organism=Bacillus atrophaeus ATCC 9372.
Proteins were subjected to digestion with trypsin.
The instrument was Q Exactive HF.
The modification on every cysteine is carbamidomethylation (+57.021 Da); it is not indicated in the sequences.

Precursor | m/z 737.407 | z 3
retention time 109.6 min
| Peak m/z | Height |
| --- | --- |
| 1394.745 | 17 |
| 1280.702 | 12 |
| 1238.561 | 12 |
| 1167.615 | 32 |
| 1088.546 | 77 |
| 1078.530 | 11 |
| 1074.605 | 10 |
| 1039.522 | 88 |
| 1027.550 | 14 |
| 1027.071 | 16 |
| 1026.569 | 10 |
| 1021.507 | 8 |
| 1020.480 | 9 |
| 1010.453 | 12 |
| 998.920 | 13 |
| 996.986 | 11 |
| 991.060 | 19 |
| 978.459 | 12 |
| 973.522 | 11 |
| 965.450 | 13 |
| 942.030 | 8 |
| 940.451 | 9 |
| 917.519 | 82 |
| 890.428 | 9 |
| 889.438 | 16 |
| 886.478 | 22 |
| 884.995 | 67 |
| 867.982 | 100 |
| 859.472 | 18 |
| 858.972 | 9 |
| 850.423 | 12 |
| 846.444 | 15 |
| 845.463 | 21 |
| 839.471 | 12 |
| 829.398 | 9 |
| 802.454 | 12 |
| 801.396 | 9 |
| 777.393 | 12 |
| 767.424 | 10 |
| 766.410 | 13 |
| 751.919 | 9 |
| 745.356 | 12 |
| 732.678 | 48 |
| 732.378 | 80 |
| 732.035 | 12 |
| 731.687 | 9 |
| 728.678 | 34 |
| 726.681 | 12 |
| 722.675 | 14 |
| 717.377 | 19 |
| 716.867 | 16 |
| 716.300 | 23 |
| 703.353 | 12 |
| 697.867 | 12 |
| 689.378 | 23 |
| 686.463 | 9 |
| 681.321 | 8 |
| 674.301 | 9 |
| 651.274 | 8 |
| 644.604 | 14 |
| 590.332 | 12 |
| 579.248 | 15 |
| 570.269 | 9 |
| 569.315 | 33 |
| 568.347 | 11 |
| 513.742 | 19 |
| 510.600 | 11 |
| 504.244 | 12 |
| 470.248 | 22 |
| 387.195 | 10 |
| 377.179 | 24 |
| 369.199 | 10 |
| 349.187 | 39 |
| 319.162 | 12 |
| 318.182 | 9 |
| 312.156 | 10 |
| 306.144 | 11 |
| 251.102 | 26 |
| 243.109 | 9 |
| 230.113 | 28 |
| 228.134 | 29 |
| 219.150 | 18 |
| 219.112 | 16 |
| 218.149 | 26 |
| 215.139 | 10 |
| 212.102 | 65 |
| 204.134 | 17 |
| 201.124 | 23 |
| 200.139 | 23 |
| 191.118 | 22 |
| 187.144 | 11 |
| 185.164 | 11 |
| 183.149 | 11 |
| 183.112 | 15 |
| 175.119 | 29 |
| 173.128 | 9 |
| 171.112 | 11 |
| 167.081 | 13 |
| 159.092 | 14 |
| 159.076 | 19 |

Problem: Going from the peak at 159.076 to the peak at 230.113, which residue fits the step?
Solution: The peaks are 71.037 apart, matching alanine (A) with residue mass 71.037.

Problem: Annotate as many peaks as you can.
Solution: 204.134 y2; 319.162 y3; 579.248 y5; 716.300 y6; 829.398 y7; 1039.522 y9; 1167.615 y10; 1280.702 y11; 1394.745 y12; 697.867 y12^2; 839.471 y15^2; 867.982 y16^2; 917.519 y17^2; 991.060 y18^2; 1026.569 y19^2; 159.076 b2; 230.113 b3; 377.179 b4; 1021.507 y9-H2O; 802.454 y14-NH3^2; 858.972 y16-H2O^2; 859.472 y16-NH3^2; 212.102 b3-H2O; 349.187 a4; 228.134 int. GGL; 306.144 int. SAF; 318.182 int. AFV; 1027.071 y19^2 isotope

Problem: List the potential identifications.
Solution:
  ASAFVGGLLNIKPLLHMEDGK 99%
Probably mixed in: DYNQVKDFIDQIYVTHGR (3+), giving 175.119 y1; 369.199 y3; 470.248 y4; 569.315 y5; 732.378 y6; 845.463 y7; 973.522 y8; 1010.453 b8; 1088.546 y9; 1238.561 b10